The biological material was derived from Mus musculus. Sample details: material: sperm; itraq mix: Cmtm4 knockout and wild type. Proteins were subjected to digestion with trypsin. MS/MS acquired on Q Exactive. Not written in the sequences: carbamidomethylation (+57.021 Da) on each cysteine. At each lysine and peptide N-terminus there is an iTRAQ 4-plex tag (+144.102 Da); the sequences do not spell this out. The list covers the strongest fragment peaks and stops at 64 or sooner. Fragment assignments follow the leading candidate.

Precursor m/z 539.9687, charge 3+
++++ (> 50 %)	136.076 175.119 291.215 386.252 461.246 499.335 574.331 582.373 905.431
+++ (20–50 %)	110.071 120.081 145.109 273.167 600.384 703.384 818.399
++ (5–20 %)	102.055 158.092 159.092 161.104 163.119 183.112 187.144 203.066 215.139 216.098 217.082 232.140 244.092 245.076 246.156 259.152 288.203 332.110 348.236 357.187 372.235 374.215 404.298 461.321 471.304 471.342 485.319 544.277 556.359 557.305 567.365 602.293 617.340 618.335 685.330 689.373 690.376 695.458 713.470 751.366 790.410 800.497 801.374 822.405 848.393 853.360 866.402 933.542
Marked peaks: 175.119 [y(1)]; 246.156 [y(2)]; 374.215 [y(3)]; 461.246 [y(4)]; 574.331 [y(5)]; 818.399 [y(7)]; 905.431 [y(8)]; 273.167 [b(1)]; 386.252 [b(2)]; 499.335 [b(3)]; 600.384 [b(4)]; 713.470 [b(5)]; 800.497 [b(6)]; 158.092 [y(1)-NH3]; 357.187 [y(3)-NH3]; 557.305 [y(5)-NH3]; 801.374 [y(7)-NH3]; 582.373 [b(4)-H2O]; 695.458 [b(5)-H2O]; 471.342 [a(3)]; 187.144 [internal-LT-CO]; 203.066 [internal-SN[+0.9840]]; 215.139 [internal-LT]; 216.098 [internal-SQ]; 217.082 [internal-N[+0.9840]E-CO]; 245.076 [internal-N[+0.9840]E]; 332.110 [internal-SN[+0.9840]E]; 102.055 [E immonium]; 145.109 [intact tag]
Suggested sequence: QLLTLSN[+0.9840]ELSQAR, confident
Mods: deamidation on N7 | Chemical formula: C66[13C]3H120N19[15N]O24 | Calculated monoisotopic mass: 1616.8855 Da | Error: -0.8 ppm | Matched intensity: 58% | Bonds covered: 11 of 12 | Organism: Mus musculus | Neutral mass: 1616.884 Da